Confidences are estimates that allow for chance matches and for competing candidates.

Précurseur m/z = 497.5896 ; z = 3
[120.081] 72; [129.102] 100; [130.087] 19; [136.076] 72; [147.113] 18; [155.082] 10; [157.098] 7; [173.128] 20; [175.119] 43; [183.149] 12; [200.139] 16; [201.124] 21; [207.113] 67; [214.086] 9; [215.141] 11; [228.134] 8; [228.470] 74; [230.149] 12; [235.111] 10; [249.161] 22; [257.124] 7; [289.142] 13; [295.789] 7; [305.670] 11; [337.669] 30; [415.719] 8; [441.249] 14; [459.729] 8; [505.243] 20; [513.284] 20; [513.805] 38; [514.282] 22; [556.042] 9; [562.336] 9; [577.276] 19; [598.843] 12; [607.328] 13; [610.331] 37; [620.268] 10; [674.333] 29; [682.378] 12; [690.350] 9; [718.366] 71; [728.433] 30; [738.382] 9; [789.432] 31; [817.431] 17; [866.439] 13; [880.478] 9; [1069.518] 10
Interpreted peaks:
* 120.08 = Imm-F
* 718.37 = b8+
* 175.12 = y1+
* 610.33 = y6-CH4SO+
* 789.43 = a9+
* 337.67 = y6++
* 674.33 = y6+
* 514.28 = b6+
* 577.28 = y5+
* 817.43 = b9+
* 289.14 = y5++
* 305.67 = y6-CH4SO++
* 415.72 = y8++
Suggested sequence: RGGVSGFGVPPASM[Oxidation]R
Certainty: 90%
Also possible: none found
Modifications: oxidation on M14; Calculated monoisotopic mass: 1489.7460 Da; Error: +0.7 ppm; Intensity explained: 35%; Bonds covered: 6 of 14; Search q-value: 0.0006; Species: Homo sapiens; Observed mass: 1489.747 Da

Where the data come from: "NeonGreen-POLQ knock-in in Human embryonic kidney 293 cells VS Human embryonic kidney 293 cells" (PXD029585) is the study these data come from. In terms of species, the sample is from Homo sapiens. Nuclear extracts (5 mg) immunoprecipitated with mNeonGreen-Trap magnetic agarose beads, on-bead trypsin/LysC digestion, C18 StageTip desalting; label-free nanoLC-MS/MS on Orbitrap Exploris 480. Sample conditions: strain: HEK-293T; material: nuclear extract; extract: mNeonGreen-Trap immunoprecipitation. Protease for the digest: trypsin. Mass spectrometer: Orbitrap Exploris 480. Fragmentation method: HCD.